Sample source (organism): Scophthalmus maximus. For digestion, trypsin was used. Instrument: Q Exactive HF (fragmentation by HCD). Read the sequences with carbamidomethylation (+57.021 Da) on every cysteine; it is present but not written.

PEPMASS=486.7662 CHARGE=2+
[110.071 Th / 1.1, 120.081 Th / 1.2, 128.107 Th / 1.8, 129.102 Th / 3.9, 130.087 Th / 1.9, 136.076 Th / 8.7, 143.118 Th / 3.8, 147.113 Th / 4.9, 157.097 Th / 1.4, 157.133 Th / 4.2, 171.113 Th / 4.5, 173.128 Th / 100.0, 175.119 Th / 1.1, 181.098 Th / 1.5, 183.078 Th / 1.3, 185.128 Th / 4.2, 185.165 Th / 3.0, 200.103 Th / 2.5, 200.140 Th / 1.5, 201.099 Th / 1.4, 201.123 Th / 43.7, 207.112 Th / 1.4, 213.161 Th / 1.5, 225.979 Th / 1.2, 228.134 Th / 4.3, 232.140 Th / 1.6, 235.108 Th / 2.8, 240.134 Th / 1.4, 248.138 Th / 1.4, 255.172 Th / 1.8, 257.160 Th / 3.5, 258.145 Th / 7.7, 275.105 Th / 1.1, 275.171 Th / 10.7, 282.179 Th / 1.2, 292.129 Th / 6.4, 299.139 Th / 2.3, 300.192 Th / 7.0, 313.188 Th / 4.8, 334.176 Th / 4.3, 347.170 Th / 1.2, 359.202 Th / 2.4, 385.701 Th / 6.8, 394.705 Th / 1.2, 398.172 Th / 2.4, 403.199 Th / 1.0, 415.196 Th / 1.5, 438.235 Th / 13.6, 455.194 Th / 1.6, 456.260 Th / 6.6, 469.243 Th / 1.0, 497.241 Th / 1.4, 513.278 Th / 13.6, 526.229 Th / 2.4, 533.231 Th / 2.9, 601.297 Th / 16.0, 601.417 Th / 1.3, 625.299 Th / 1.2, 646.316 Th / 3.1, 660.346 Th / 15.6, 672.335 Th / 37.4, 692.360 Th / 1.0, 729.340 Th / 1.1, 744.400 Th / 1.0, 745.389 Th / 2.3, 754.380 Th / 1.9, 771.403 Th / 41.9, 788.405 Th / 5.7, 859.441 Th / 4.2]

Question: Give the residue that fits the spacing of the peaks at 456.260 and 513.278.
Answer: The step is 57.018; glycine (G) has residue mass 57.021 and matches it.

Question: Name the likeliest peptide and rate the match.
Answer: LAQFGPPSR
How sure: firm

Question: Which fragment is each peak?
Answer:
| m/z | ion |
|---|---|
| 120.081 | imm. F |
| 157.133 | a_2 |
| 175.119 | y_1 |
| 185.128 | b_2 |
| 248.138 | y_5-H2O²⁺ |
| 313.188 | b_3 |
| 359.202 | y_3 |
| 385.701 | y_7-H2O²⁺ |
| 394.705 | y_7²⁺ |
| 456.260 | y_4 |
| 513.278 | y_5 |
| 660.346 | y_6 |
| 788.405 | y_7 |
| 859.441 | y_8 |
Probably mixed in: SLVAYYQK (2+, m/z 486.26): y_1 147.113, b_2 201.123, y_2 275.171, b_3 300.192, y_3 438.235, y_4 601.297, y_5 672.335, y_6 771.403